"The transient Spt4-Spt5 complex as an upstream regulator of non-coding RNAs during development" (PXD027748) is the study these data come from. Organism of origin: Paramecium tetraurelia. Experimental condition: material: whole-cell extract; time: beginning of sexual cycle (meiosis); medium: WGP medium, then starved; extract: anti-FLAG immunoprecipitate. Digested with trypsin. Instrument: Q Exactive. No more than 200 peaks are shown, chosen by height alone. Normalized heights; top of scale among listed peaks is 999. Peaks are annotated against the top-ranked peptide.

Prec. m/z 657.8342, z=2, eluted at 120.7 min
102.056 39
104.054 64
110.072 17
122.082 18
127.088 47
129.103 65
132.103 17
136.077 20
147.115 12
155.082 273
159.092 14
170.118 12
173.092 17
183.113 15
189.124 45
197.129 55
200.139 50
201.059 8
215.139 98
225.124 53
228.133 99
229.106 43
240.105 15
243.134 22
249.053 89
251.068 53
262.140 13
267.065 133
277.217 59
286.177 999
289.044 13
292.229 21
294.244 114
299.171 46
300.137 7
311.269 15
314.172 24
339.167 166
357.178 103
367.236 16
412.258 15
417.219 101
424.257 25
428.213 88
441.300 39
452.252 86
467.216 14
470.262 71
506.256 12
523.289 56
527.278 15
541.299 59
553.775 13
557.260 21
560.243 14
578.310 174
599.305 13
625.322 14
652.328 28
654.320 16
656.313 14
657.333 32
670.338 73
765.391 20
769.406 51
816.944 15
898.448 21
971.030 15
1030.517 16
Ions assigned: y1 at 132.10, y2 at 189.12, y3 at 286.18, y4 at 417.22, b2 at 243.13, b3 at 357.18, b4 at 470.26, b5 at 541.30, b6 at 670.34, b7 at 769.41, b8 at 898.45, b2-H2O at 225.12, b3-H2O at 339.17, b4-H2O at 452.25, b5-H2O at 523.29, b6-H2O at 652.33, a1 at 102.06, a2 at 215.14, int. PG-CO at 127.09, int. PG at 155.08, int. IN-CO at 200.14, int. IN at 228.13, int. NLA at 299.17, int. LAE at 314.17, int. INLA at 412.26, int. NLAE at 428.21, imm. M at 104.05
ID: EINLAEVEMPGL (confidence 95%)
Molecular formula: C57H95N13O20S | Precursor mass error: +0.1 ppm | Intensity explained: 68% | Cleavages seen: 10 of 11 | Observed mass: 1313.654 Da | Order not shown by the fragments: E1-I2